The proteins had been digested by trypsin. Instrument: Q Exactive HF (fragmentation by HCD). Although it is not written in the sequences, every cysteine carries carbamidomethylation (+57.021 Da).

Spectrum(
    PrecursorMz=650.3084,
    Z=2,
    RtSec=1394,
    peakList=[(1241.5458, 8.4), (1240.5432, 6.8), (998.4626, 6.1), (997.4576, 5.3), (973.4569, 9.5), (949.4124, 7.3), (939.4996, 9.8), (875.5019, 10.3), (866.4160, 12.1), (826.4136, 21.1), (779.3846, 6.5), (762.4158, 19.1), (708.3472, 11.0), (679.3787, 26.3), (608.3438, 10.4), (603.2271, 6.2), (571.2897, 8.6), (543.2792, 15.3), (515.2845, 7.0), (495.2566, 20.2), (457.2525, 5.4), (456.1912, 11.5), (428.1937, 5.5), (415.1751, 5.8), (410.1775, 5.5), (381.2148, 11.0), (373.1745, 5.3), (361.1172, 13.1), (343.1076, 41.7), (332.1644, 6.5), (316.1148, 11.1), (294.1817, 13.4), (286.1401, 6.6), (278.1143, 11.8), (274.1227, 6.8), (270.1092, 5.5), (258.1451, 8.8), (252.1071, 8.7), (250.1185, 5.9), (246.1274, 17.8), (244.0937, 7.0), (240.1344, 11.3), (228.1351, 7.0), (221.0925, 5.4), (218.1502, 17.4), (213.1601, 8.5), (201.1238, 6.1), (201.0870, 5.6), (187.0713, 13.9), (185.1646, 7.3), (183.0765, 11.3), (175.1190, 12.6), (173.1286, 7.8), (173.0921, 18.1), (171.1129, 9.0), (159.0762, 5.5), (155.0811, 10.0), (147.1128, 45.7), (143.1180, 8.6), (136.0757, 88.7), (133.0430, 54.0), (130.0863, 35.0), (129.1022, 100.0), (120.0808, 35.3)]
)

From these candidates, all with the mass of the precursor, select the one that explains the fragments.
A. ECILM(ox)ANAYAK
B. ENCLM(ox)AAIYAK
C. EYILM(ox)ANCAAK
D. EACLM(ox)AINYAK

EACLM(ox)AINYAK, labeled D. In terms of matched b and y ions, the counts are 3 for A, 4 for B, 2 for C and 10 for D.

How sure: 0.99
Explained peaks: 129.1022 (y_1-H2O) | 130.0863 (y_1-NH3) | 133.0430 (imm C(cam)) | 136.0757 (imm Y) | 147.1128 (y_1) | 173.0921 (a_2) | 183.0765 (b_2-H2O) | 201.0870 (b_2) | 201.1238 (y_2-NH3) | 218.1502 (y_2) | 228.1351 (internal IN) | 246.1274 (internal CL-CO) | 250.1185 (internal NY-CO) | 274.1227 (internal CL) | 278.1143 (internal NY) | 332.1644 (internal LM(ox)A) | 343.1076 (b_3-H2O) | 361.1172 (b_3) | 381.2148 (y_3) | 456.1912 (b_4-H2O) | 495.2566 (y_4) | 603.2271 (b_5-H2O) | 608.3438 (y_5) | 679.3787 (y_6) | 762.4158 (y_7-CH4SO) | 826.4136 (y_7) | 875.5019 (y_8-CH4SO) | 939.4996 (y_8)